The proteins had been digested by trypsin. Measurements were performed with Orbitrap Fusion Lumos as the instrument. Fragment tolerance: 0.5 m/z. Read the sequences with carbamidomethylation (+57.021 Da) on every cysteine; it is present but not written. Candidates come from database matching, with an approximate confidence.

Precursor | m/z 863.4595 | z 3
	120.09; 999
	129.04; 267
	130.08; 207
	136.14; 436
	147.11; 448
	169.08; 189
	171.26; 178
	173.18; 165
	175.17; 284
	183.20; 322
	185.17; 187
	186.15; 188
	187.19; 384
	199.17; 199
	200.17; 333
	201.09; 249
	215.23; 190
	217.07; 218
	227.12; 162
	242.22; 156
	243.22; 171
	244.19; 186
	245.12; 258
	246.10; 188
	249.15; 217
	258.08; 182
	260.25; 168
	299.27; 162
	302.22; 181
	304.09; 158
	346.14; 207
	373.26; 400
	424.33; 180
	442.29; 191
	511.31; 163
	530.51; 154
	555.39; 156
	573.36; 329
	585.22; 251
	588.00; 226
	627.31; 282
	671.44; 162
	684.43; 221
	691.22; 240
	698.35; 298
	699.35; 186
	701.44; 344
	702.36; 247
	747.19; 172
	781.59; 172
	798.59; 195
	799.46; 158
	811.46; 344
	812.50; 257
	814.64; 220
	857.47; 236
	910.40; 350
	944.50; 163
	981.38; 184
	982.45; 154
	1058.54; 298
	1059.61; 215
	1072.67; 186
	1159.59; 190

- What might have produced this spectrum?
  LYNVHAIVAGEDFTDEIQSLLIK, firm

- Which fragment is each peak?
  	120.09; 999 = immonium F
	129.04; 267 = y1-H2O
	130.08; 207 = ?
	136.14; 436 = immonium Y
	147.11; 448 = y1
	169.08; 189 = ?
	171.26; 178 = ?
	173.18; 165 = ?
	175.17; 284 = ?
	183.20; 322 = ?
	185.17; 187 = ?
	186.15; 188 = ?
	187.19; 384 = y3(2+)
	199.17; 199 = ?
	200.17; 333 = ?
	201.09; 249 = ?
	215.23; 190 = ?
	217.07; 218 = ?
	227.12; 162 = ?
	242.22; 156 = y2-H2O
	243.22; 171 = ?
	244.19; 186 = ?
	245.12; 258 = ?
	246.10; 188 = ?
	249.15; 217 = a2
	258.08; 182 = ?
	260.25; 168 = y2
	299.27; 162 = ?
	302.22; 181 = ?
	304.09; 158 = ?
	346.14; 207 = ?
	373.26; 400 = y3
	424.33; 180 = ?
	442.29; 191 = ?
	511.31; 163 = ?
	530.51; 154 = ?
	555.39; 156 = y5-H2O
	573.36; 329 = y5
	585.22; 251 = ?
	588.00; 226 = ?
	627.31; 282 = b5
	671.44; 162 = ?
	684.43; 221 = y6-NH3
	691.22; 240 = ?
	698.35; 298 = b6
	699.35; 186 = ?
	701.44; 344 = y6
	702.36; 247 = ?
	747.19; 172 = ?
	781.59; 172 = ?
	798.59; 195 = ?
	799.46; 158 = ?
	811.46; 344 = b7
	812.50; 257 = ?
	814.64; 220 = y7 or b15-H2O(2+)
	857.47; 236 = p-H2O(3+)
	910.40; 350 = b8
	944.50; 163 = b17(2+)
	981.38; 184 = ?
	982.45; 154 = ?
	1058.54; 298 = y9
	1059.61; 215 = y9 13C
	1072.67; 186 = ?
	1159.59; 190 = y10

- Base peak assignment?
  That peak, m/z 120.09, is immonium F: the immonium ion of phenylalanine.